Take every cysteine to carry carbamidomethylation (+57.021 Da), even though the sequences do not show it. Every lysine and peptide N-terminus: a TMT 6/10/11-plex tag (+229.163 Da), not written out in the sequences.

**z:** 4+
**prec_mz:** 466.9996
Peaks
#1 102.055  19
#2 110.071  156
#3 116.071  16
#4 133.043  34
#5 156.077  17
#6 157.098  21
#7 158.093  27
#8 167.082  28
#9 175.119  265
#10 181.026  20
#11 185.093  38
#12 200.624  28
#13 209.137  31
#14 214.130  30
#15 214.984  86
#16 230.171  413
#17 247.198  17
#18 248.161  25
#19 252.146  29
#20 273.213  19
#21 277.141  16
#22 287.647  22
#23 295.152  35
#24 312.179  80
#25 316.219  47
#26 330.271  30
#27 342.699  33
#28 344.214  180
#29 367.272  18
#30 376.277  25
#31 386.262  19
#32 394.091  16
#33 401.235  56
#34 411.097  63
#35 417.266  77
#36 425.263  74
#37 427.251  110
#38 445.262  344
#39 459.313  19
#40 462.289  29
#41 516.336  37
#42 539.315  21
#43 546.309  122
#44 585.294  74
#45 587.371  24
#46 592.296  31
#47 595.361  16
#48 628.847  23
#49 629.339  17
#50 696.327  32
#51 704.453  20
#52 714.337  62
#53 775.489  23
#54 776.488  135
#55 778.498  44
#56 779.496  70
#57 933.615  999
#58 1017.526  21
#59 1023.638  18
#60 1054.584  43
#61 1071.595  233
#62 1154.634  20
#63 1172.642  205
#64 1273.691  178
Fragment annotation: 230.171 (cleaved tag), 445.262 (b2), 175.119 (y1), 1071.595 (y6), 1172.642 (y7), 344.214 (b1), 1273.691 (y8), 110.071 (imm H), 427.251 (b2-18), 312.179 (y2), 417.266 (a2), 585.294 (y4), 425.263 (y3), 714.337 (y5), 316.219 (a1), 295.152 (y2-17), 133.043 (imm C(cam)), 696.327 (y5-18), 592.296 (b3), 158.093 (y1-17), 1154.634 (y7-18), 459.313 (TK internal), 102.055 (imm E)
Putative peptide: NTM[Oxidation]TTKECLHR, secure
Theoretical neutral mass: 1863.9701 Da; Precursor mass error: -0.4 ppm; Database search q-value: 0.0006; Precursor neutral mass: 1863.969 Da; Residues whose order the peaks leave open: none

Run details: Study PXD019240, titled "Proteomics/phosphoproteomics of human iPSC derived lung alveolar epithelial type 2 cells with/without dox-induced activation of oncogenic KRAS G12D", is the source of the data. Sample: Homo sapiens. Experimental condition: strain: iPSC line with NKX2-1 GFP and SFTPC tdTomato reporters; material: iPSC-derived alveolar epithelial type 2 cells; genotype: doxycycline-inducible KRAS G12D in AAVS1; extract: whole proteome; tmt mix: doxycycline vs vehicle. Proteolysis was carried out with trypsin. Tandem mass spectra were obtained on Q Exactive HF-X. Fragment m/z values are singly charged equivalents where a charge could be assigned, and as recorded otherwise.